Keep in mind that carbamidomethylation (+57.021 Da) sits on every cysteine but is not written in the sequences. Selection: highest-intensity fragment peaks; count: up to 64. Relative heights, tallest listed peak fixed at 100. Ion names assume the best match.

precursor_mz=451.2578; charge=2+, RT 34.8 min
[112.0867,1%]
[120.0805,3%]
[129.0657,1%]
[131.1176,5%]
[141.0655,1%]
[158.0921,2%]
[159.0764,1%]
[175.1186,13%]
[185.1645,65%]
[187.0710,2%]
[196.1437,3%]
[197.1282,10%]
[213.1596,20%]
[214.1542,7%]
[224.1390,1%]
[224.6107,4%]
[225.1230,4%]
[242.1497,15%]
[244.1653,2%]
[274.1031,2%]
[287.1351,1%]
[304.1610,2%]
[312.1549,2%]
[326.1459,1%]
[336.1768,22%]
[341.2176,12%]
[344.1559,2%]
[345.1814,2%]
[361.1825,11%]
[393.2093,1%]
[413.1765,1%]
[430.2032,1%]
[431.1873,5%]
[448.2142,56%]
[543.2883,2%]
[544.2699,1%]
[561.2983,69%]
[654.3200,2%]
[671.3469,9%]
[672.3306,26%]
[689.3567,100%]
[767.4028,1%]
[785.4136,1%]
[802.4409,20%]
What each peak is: 175.1186 -> y1 +R; 304.1610 -> y2 +E; 361.1825 -> y3 +G; 448.2142 -> y4 +S; 224.6107 -> y4++; 561.2983 -> y5 +I; 689.3567 -> y6 +Q; 345.1814 -> y6++; 802.4409 -> y7 +L; 213.1596 -> b2 +VL; 341.2176 -> b3 +Q; 158.0921 -> y1-NH3; 287.1351 -> y2-NH3; 344.1559 -> y3-NH3; 430.2032 -> y4-H2O; 431.1873 -> y4-NH3; 543.2883 -> y5-H2O; 544.2699 -> y5-NH3; 671.3469 -> y6-H2O; 672.3306 -> y6-NH3; 336.1768 -> y6-H2O++; 785.4136 -> y7-NH3; 393.2093 -> y7-NH3++; 185.1645 -> a2; 159.0764 -> internal GE-CO; 187.0710 -> internal GE; 214.1542 -> internal LQ-CO; 242.1497 -> internal LQ; 274.1031 -> internal SGE; 112.0867 -> imm. R-NH3
Match: VLQISGER
Conf.: secure
Mods: none
Mass error: -2.0 ppm
Matched intensity: 92%
Bond coverage: 7 of 7
Precursor neutral mass: 900.501 Da

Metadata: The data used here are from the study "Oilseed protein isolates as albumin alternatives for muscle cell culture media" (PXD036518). Recorded for this sample: organism: Glycine max; material: soybean protein isolate; extract: alkaline extraction, acid precipitation, soluble at pH 7.2, ultrafiltration 3 kDa. The enzyme used for digestion was trypsin. Fragmentation was carried out by HCD, with Orbitrap Exploris 480 as the instrument.